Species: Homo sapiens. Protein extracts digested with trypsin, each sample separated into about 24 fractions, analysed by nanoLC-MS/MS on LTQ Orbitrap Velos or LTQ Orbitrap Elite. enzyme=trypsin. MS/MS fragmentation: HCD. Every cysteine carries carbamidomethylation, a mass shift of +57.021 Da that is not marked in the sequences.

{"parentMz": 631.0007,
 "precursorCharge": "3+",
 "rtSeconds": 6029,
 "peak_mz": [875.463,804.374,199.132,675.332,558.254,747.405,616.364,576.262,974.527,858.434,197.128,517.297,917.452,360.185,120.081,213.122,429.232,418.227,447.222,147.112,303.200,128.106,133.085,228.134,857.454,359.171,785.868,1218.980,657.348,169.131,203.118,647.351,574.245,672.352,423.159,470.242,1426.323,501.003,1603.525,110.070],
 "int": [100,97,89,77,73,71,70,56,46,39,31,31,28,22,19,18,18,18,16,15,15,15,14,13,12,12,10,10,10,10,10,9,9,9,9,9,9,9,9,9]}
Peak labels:
* 120.08 = Imm-F
* 128.11 = a1
* 147.11 = y1
* 213.12 = b2
* 228.13 = internal VQ
* 303.20 = y3
* 359.17 = internal VQM
* 360.19 = b3
* 418.23 = y4
* 429.23 = y8-18(2+)
* 447.22 = b4
* 517.30 = y5
* 558.25 = b5-18
* 576.26 = b5
* 616.36 = y6
* 675.33 = b6
* 747.41 = y7
* 804.37 = b7
* 857.45 = y8-18
* 858.43 = y8-17
* 875.46 = y8
* 917.45 = b8
* 974.53 = y9
Putative peptide: [+42.0106]-LGFSEVELVQMVVDGVK
Confidence: 99%
PTMs: acetylation on the N-terminus
Error: -0.3 ppm
Cleavages seen: 14 of 16
Protein: Creatine kinase B-type (CKB, P12277)
Precursor neutral mass: 1889.980 Da